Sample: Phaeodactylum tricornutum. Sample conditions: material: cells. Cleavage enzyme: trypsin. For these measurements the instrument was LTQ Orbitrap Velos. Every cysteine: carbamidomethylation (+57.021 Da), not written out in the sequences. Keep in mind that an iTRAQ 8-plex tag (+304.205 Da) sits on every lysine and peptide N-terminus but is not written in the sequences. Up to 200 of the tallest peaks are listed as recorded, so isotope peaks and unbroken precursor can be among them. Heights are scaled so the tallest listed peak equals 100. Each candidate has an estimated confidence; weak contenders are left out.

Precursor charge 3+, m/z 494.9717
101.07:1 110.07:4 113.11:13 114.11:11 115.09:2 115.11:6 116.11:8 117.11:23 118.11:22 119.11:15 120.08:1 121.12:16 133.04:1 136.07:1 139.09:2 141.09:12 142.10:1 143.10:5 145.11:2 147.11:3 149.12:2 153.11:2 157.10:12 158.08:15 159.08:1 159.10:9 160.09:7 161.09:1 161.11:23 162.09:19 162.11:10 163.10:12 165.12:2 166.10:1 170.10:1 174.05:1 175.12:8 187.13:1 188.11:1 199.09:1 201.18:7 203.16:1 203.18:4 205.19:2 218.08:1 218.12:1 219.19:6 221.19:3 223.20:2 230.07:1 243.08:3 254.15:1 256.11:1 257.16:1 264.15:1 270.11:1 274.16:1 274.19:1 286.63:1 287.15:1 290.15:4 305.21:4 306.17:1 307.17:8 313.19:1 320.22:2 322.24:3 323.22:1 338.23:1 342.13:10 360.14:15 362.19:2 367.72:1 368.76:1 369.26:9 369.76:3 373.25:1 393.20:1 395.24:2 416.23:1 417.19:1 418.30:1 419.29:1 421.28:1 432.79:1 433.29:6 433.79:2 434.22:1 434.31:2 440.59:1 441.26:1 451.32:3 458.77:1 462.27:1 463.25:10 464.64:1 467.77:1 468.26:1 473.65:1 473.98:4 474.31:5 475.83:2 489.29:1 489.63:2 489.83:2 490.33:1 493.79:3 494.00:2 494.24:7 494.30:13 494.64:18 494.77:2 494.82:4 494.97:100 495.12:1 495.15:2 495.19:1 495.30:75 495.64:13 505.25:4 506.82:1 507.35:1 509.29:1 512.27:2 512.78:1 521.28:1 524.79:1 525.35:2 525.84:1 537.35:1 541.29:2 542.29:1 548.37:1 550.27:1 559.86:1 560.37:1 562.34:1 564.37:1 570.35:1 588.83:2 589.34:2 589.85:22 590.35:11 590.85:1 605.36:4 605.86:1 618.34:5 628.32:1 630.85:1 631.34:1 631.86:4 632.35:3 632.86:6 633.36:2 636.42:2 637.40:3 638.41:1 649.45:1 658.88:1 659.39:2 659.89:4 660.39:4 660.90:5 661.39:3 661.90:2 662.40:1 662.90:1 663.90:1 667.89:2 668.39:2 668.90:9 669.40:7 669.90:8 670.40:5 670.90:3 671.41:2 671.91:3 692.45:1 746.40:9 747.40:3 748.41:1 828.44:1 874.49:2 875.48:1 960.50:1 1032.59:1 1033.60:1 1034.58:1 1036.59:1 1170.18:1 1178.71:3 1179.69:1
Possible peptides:
* KQLACVR, 90%
Modified residues: only the fixed ones; Calculated mass: 1481.8962 Da; Precursor error: -2.0 ppm; Matched intensity: 33%; Bond coverage: 6 of 6; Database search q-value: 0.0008; Taxon: Phaeodactylum tricornutum; Measured neutral mass: 1481.893 Da
Ion assignments: 101.07 imm Q | 113.11 tag reporter | 114.11 tag reporter | 115.11 tag reporter | 116.11 tag reporter | 117.11 tag reporter | 118.11 tag reporter | 119.11 tag reporter | 121.12 tag reporter | 133.04 imm C(cam) | 175.12 y1 | 257.16 y2-NH3 | 274.19 y2 | 305.21 tag ion | 369.26 b1^2+ | 369.76 b1^2+ isotope | 417.19 y3-NH3 | 433.29 b2^2+ | 433.79 b2^2+ isotope | 434.22 y3 | 489.29 parent-NH3^3+ | 489.83 b3^2+ | 490.33 b3^2+ isotope | 494.97 parent^3+ | 505.25 y4 | 525.35 b4^2+ | 525.84 b4^2+ isotope | 605.36 b5^2+ | 605.86 b5^2+ isotope | 618.34 y5 | 746.40 y6 | 747.40 y6 isotope | 748.41 y6 2nd isotope